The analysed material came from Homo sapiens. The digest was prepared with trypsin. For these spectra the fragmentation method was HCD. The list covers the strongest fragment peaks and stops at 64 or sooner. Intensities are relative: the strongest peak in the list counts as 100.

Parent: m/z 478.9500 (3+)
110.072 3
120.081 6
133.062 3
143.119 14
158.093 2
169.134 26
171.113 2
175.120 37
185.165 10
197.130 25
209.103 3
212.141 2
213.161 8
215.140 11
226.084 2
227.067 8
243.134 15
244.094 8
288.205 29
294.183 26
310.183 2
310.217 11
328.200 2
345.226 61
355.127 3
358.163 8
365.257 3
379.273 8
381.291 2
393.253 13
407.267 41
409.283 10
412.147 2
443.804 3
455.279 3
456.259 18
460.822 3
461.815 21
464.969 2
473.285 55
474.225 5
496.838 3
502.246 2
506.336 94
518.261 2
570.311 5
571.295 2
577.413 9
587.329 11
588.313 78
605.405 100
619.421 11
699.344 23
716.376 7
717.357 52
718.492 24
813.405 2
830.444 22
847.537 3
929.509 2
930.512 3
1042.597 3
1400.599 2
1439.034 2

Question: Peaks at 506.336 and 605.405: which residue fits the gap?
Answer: The gap is 99.069, which matches valine (V), residue mass 99.068.

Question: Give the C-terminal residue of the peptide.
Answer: Arginine (R)

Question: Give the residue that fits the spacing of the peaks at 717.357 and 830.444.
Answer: A residue mass of 113.084, that of leucine or isoleucine (L/I), matches the observed gap of 113.087.

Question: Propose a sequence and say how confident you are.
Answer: VPPVIVLEN[+0.9840]QGLR - 0.99

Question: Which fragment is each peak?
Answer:
- b6+, 605.405
- b5+, 506.336
- y5+, 588.313
- y3+, 345.226
- y4+, 473.285
- y6+, 717.357
- int. PPVI, 407.267
- y1+, 175.120
- y2+, 288.205
- a2+, 169.134
- b3+, 294.183
- b2+, 197.130
- b7+, 718.492
- y6-H2O+, 699.344
- y7+, 830.444
- y4-NH3+, 456.259
- int. LE, 243.134
- int. GL-CO, 143.119
- b4+, 393.253
- int. LE-CO, 215.140
- int. PVI, 310.217
- int. PPVIVL, 619.421
- int. VI-CO, 185.165
- int. PVIV, 409.283
- a6+, 577.413
- int. LEN[+0.9840], 358.163
- int. VI, 213.161
- int. N[+0.9840]Q, 244.094
- y9+, 1042.597
- y4-H2O+, 455.279
- a4+, 365.257
- y8+ 13C, 930.512
- b8+, 847.537
- y3-NH3+, 328.200
- y8+, 929.509
- y1-NH3+, 158.093
- int. GL, 171.113

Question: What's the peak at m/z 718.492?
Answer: m/z 718.492 represents b7+, namely the first 7 residues (VPPVIVL), charge 1+.

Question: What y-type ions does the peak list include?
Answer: y1, y2, y3, y4, y5, y6, y7, y8 and y9.